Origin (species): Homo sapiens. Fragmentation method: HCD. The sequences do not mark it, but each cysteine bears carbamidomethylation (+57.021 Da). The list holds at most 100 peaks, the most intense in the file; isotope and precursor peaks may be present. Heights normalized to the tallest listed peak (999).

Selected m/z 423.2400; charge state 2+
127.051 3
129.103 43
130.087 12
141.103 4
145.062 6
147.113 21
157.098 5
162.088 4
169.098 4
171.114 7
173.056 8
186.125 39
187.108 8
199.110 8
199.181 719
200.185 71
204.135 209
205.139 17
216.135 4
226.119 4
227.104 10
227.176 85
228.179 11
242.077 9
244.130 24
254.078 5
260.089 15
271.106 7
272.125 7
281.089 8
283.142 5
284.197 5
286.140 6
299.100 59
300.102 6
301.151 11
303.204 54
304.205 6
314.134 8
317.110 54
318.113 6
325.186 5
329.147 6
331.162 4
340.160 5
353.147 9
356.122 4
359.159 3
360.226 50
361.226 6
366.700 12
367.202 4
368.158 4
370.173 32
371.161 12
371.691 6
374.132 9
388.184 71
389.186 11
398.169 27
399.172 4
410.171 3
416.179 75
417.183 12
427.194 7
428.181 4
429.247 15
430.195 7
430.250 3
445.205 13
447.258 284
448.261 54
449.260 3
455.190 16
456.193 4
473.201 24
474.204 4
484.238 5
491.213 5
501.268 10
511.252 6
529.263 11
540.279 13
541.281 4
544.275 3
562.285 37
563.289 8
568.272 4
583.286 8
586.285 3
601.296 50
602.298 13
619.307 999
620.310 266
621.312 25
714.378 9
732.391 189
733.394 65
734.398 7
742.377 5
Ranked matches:
- ILGDSGVGK - 35%
- LIGDSGVGK - 30%
- IIGDSGVGK - 30%
Neutral mass: 844.465 Da
Fragment ions, taking the likeliest candidate: int SG-H2O (127.051), y1-H2O+ (129.103), y1-NH3+ (130.087), int SG (145.062), y1+ (147.113), int GV (157.098), int LG (171.114), int GD (173.056), y2-H2O+ (186.125), y2-NH3+ (187.108), a2+ (199.181), a2+ isotope (200.185), y2+ (204.135), y2+ isotope (205.139), int SGV-H2O (226.119), b2+ (227.176), b2+ isotope (228.179), int GDS-H2O (242.077), int SGV (244.130), int GDS (260.089), b3+ (284.197), int LGD (286.140), y7-H2O++ (301.151), y3+ (303.204), y3+ isotope (304.205), int GDSG (317.110), int GDSG isotope (318.113), int DSGV (359.159), y4+ (360.226), y4+ isotope (361.226), y8++ (366.700), y8++ isotope (367.202), y5-H2O+ (429.247), y5-H2O+ isotope (430.250), y5+ (447.258), y5+ isotope (448.261), y5+ 2nd isotope (449.260), y6-H2O+ (544.275), y6+ (562.285), y6+ isotope (563.289), y7-H2O+ (601.296), y7-H2O+ isotope (602.298), y7+ (619.307), y7+ isotope (620.310), y7+ 2nd isotope (621.312), y8-H2O+ (714.378), y8+ (732.391), y8+ isotope (733.394), y8+ 2nd isotope (734.398)